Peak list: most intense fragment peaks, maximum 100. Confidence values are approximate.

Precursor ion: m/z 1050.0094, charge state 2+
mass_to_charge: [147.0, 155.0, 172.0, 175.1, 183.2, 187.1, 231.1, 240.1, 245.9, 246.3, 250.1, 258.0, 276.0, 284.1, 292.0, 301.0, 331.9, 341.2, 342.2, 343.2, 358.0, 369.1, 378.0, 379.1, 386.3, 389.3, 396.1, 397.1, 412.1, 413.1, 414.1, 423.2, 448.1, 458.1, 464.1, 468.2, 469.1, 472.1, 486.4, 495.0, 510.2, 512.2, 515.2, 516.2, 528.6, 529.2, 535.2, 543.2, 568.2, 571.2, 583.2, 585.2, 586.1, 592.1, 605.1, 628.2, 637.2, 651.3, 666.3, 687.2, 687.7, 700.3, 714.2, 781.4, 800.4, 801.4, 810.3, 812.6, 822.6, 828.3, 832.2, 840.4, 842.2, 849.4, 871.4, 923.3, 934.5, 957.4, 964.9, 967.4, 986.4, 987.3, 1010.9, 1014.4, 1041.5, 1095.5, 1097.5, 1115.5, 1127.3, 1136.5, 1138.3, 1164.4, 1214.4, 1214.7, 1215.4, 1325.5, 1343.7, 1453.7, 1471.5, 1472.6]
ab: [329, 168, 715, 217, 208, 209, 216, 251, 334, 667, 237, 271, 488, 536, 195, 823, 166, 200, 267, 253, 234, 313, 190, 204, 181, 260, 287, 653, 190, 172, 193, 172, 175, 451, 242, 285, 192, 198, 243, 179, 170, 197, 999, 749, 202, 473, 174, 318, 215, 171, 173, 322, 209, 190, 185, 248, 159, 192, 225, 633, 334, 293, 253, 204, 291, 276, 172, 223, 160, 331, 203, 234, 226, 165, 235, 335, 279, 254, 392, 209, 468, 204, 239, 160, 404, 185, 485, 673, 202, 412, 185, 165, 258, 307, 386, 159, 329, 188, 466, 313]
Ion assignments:
  147.0 y_1 +K
  246.3 y_2 +V
  458.1 y_4 +PD
  515.2 y_5 +G
  687.2 y_7 +GD
  800.4 y_8 +L
  986.4 y_10 +GE
  1115.5 y_11 +E
  1214.4 y_12 +V
  1471.5 y_14 +EK
  964.9 y_18^2+
  172.0 b_1 +[Carbamyl]-Q
  301.0 b_2 +E
  414.1 b_3 +L
  529.2 b_4 +D
  628.2 b_5 +V
  1325.5 y_13-NH3
  1453.7 y_14-H2O
  284.1 b_2-NH3
  396.1 b_3-H2O
  397.1 b_3-NH3
  512.2 b_4-NH3
  967.4 b_8-NH3
  1095.5 b_9-H2O
  987.3 y_10 13C
  1472.6 y_14 13C
Plausible peptides:
* [Carbamyl]-QELDVEKVEGELGDGPDVK	0.85
* something unlisted	0.15
Molecular formula: C88H143N23O36
Calculated mass: 2098.0066 Da
Precursor error: -1.1 ppm
Residues the ladder does not order: E6-K7, G10-E11, G13-D14, P16-D17

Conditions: The digest was prepared with trypsin. How were the ions fragmented? By HCD. The fragment scans are low resolution (about ±0.5 m/z).